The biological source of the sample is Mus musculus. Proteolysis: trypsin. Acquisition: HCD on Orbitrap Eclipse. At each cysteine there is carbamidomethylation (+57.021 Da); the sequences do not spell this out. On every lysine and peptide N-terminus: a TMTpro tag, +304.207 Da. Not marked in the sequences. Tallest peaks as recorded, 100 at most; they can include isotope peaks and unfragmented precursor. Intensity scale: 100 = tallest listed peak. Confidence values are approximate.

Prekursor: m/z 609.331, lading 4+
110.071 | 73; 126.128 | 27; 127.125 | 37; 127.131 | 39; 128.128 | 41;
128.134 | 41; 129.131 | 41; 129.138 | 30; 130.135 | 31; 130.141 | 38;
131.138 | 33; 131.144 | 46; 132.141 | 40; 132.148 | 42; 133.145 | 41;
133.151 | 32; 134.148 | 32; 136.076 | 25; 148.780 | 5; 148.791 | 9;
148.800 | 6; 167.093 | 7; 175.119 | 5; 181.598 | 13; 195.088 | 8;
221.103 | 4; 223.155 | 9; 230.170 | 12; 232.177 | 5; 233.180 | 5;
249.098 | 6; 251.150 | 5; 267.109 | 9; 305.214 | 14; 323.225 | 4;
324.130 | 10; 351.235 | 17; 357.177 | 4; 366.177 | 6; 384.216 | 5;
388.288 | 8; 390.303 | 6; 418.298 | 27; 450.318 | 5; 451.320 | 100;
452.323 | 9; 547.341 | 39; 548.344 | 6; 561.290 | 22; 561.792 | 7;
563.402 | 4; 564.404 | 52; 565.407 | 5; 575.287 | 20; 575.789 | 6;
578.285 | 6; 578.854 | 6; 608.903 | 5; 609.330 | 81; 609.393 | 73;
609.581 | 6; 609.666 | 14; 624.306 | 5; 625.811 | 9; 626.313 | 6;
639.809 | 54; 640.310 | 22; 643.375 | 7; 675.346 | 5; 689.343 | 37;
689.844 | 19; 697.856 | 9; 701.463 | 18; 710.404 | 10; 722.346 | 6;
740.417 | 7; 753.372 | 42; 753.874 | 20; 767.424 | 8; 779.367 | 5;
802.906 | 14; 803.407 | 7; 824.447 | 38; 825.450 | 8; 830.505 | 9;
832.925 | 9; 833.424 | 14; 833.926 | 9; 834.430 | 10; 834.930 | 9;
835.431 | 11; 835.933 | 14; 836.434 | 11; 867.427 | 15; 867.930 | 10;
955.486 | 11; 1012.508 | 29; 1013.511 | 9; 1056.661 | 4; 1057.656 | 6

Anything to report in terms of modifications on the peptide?
No, none.

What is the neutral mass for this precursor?
Neutral mass: 2433.295 Da; formula: (m/z − 1.00728) × 4.

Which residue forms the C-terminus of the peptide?
The residue is lysine (K).

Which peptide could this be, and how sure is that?
LEYGGMGHEVQVEHIK
Confidence in the match: confident, 99%

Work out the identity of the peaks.
110.071 is immonium H; 126.128 is reporter; 127.125 is reporter; 127.131 is reporter; 128.128 is reporter; 128.134 is reporter; 129.131 is reporter; 129.138 is reporter; 130.135 is reporter; 130.141 is reporter; 131.138 is reporter; 131.144 is reporter; 132.141 is reporter; 132.148 is reporter; 133.145 is reporter; 133.151 is reporter; 134.148 is reporter; 136.076 is immonium Y; 167.093 is GH-CO internal; 195.088 is GH internal; 223.155 is HI-CO internal; 249.098 is HE-H2O internal; 251.150 is HI internal; 267.109 is HE internal; 305.214 is tag ion; 324.130 is GHE internal; 351.235 is y_3++; 357.177 is EVQ internal; 366.177 is HEV internal; 390.303 is a_1; 418.298 is b_1; 451.320 is y_1; 452.323 is y_1 13C; 547.341 is b_2; 548.344 is b_2 13C; 564.404 is y_2; 565.407 is y_2 13C; 575.287 is b_8++; 575.789 is b_8++ 13C; 578.854 is y_7++; 609.330 is p++++; 609.581 is p++++ 13C; 624.306 is b_14+++; 639.809 is b_9++; 640.310 is b_9++ 13C; 643.375 is y_8++; 689.343 is b_10++; 689.844 is b_10++ 13C; 701.463 is y_3; 710.404 is b_3; 740.417 is y_10++; 753.372 is b_11++; 753.874 is b_11++ 13C; 767.424 is b_4; 802.906 is b_12++; 803.407 is b_12++ 13C; 824.447 is b_5; 825.450 is b_5 13C; 830.505 is y_4; 867.427 is b_13++; 867.930 is b_13++ 13C; 955.486 is b_6; 1012.508 is b_7; 1013.511 is b_7 13C

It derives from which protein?
Carboxymethylenebutenolidase homolog (Cmbl, Q8R1G2), residues 16 to 31.